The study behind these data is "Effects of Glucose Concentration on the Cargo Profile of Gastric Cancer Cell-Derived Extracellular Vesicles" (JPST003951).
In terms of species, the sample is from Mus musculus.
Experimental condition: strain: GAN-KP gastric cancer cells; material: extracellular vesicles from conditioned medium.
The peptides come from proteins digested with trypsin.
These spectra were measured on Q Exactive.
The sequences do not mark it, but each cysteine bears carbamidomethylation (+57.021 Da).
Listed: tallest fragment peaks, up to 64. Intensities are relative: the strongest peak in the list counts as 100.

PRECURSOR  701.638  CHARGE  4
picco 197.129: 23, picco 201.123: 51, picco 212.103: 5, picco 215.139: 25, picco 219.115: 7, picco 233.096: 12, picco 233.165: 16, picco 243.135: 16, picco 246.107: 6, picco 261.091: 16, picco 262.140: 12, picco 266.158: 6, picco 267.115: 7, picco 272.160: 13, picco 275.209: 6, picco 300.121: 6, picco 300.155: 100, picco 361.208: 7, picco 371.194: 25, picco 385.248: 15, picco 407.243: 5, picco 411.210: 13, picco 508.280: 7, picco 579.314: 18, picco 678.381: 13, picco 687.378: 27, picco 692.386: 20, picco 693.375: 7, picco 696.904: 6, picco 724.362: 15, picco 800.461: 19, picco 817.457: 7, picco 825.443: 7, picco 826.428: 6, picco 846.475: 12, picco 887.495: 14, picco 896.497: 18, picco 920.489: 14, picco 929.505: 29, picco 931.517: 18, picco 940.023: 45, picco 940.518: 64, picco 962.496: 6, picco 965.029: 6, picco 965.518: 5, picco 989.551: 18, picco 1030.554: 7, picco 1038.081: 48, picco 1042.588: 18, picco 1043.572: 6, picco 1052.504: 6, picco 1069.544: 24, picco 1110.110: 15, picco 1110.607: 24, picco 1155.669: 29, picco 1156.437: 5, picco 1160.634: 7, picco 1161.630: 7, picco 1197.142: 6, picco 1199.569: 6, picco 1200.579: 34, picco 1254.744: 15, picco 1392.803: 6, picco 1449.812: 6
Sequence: IGEIATGSPVSTELGHVLIEISSTHKK
Estimated confidence: firm
Modified residues: none; Chemical formula: C123H207N33O41; Calculated mass: 2802.5127 Da; Observed mass: 2802.523 Da; Residues the ladder does not order: I1-E3, I4-A5, G7-S8, T12-H16, S22-H25
Peak labels: PV internal 197.129; IS internal 201.123; EI-CO internal 215.139; EI internal 243.135; TGS internal 246.107; a3 272.160; y2 275.209; b3 300.155; GEIA internal 371.194; LGHV internal 407.243; y6 687.378; y19^3 692.386; y7 800.461; b9 826.428; y16-H2O^2 887.495; y16^2 896.497; y8 929.505; y17-NH3^2 931.517; y17^2 940.023; y17^2 M+1 940.518; y18^2 989.551; y19^2 1038.081; y9 1042.588; y21^2 1110.110; y21^2 M+1 1110.607; y10 1155.669; y22^2 1160.634; y11 1254.744